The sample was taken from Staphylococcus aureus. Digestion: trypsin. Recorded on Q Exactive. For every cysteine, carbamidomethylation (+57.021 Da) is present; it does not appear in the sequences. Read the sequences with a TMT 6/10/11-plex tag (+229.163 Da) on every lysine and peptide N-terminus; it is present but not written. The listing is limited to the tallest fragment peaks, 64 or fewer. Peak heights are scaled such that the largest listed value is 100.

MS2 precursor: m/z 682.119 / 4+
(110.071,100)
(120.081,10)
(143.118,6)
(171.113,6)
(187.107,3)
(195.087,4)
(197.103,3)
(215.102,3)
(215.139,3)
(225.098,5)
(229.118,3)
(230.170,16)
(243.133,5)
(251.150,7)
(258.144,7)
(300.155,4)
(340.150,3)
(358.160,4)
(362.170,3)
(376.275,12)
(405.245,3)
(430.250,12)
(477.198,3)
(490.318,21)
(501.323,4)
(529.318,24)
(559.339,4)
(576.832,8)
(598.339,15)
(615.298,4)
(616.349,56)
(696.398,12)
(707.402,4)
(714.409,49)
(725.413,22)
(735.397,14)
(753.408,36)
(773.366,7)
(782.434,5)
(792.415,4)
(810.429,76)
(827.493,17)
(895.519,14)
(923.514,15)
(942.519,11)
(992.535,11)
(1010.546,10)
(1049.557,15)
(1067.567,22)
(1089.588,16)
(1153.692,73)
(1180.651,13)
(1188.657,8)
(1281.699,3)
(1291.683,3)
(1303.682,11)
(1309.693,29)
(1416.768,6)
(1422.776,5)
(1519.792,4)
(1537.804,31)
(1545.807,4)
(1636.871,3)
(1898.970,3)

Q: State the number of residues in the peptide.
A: Length: 21 residues.

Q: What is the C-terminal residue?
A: K, that is, lysine.

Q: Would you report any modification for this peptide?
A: No modification to report.

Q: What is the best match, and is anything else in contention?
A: EAVSHGLSGLEIDVFDLHSNK (confidence 99%)

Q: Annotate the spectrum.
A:
- y1 +K, 376.275
- y2 +N, 490.318
- y4 +HS, 714.409
- y5 +L, 827.493
- y6 +D, 942.519
- y7 +F, 1089.588
- y8 +V, 1188.657
- y9 +D, 1303.682
- y10 +I, 1416.768
- y11 +E, 1545.807
- b2 +EA, 430.250
- b3 +V, 529.318
- b4 +S, 616.349
- b5 +H, 753.408
- b6 +G, 810.429
- b7 +L, 923.514
- b8 +S, 1010.546
- b9 +G, 1067.567
- b10 +L, 1180.651
- b11 +E, 1309.693
- b12 +I, 1422.776
- b13 +D, 1537.804
- b14 +V, 1636.871
- b16 +FD, 1898.970
- y3-H2O, 559.339
- y4-H2O, 696.398
- y5-H2O²⁺, 405.245
- b4-H2O, 598.339
- b5-H2O, 735.397
- b6-H2O, 792.415
- b8-H2O, 992.535
- b9-H2O, 1049.557
- b11-H2O, 1291.683
- b13-H2O, 1519.792
- a3, 501.323
- a5, 725.413
- a6, 782.434
- a7, 895.519
- a11, 1281.699
- internal AV-CO, 143.118
- internal AV, 171.113
- internal VS, 187.107
- internal HG, 195.087
- internal SH-CO, 197.103
- internal DV, 215.102
- internal LE-CO, 215.139
- internal SH, 225.098
- internal ID, 229.118
- internal LE, 243.133
- internal LH, 251.150
- internal AVS, 258.144
- internal GLE, 300.155
- internal EID-H2O, 340.150
- internal EID, 358.160
- internal DVF, 362.170
- internal DVFD, 477.198
- H immonium, 110.071
- F immonium, 120.081
- intact tag, 230.170

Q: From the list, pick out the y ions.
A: y1, y2, y4, y5, y6, y7, y8, y9, y10 and y11.

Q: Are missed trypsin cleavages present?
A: Missed sites: 0.

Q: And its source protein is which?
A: Nuclease SbcCD subunit C (sbcC, Q99UD0), residues 886 to 906.

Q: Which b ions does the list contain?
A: b2, b3, b4, b5, b6, b7, b8, b9, b10, b11, b12, b13, b14 and b16.